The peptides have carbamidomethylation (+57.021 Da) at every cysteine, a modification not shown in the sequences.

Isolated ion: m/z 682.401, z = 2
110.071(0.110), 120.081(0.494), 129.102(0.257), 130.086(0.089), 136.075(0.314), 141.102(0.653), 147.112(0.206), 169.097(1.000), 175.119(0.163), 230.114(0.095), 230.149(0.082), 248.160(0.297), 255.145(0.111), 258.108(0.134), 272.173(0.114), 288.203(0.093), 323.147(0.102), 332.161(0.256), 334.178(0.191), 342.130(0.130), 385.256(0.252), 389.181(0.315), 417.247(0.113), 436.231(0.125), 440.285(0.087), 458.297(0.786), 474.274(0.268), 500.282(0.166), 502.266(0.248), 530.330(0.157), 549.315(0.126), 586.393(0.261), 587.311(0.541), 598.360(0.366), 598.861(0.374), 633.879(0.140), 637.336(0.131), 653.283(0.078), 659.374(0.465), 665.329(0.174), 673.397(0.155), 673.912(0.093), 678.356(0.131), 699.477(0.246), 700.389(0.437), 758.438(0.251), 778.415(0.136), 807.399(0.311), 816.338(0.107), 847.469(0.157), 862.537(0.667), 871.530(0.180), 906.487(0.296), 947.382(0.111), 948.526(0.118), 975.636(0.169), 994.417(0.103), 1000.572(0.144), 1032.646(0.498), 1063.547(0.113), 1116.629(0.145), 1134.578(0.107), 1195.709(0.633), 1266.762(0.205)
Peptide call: PAYGLYLKPITK (high)
Elemental formula: C67H106N14O16
Calculated monoisotopic mass: 1362.7911 Da
From protein: A-kinase anchor protein 17A (AKAP17A, Q02040)
Residues: 18-29
Organism: Homo sapiens
Precursor neutral mass: 1362.787 Da
Peptide ends: one end was not made by the enzyme
Ions assigned: 129.102 -> y1-18, 130.086 -> y1-17, 136.075 -> imm. Y, 141.102 -> a2, 147.112 -> y1, 169.097 -> b2, 230.149 -> y2-18, 248.160 -> y2, 332.161 -> b3, 334.178 -> int(YGL), 389.181 -> b4, 440.285 -> y4-18, 458.297 -> y4, 474.274 -> a5, 502.266 -> b5, 586.393 -> y5, 598.360 -> y10^2+, 598.861 -> y10^2+ iso1, 633.879 -> y11^2+, 637.336 -> a6, 665.329 -> b6, 673.397 -> p-18^2+, 699.477 -> y6, 778.415 -> b7, 862.537 -> y7, 1032.646 -> y9, 1195.709 -> y10

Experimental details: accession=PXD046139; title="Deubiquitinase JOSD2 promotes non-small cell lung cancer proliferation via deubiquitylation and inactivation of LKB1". The sample is from Homo sapiens. Conditions of this sample: material: cell lysate affinity pull-down. Proteolytic enzyme: trypsin. For these measurements the instrument was Q Exactive Plus and fragmentation was done by HCD.